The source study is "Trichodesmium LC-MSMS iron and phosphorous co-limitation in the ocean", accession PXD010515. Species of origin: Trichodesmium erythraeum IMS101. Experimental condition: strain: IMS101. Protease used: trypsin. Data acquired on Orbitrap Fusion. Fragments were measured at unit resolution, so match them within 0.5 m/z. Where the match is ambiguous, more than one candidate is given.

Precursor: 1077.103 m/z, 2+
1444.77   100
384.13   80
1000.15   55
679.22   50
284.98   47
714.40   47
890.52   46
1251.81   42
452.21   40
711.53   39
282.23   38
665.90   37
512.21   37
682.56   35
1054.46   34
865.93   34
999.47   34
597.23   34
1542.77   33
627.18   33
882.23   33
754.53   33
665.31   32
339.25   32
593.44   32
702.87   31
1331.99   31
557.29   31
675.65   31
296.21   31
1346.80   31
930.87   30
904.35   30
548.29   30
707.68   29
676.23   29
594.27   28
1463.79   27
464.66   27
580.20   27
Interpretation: GLNVVQVPTSLLAMVDAAIGGK (confidence 0.60)
Ion assignments:
- 284.98: b3
- 384.13: b4
- 580.20: y12++
- 890.52: b9-H2O
- 1346.80: y14
- 1542.77: y16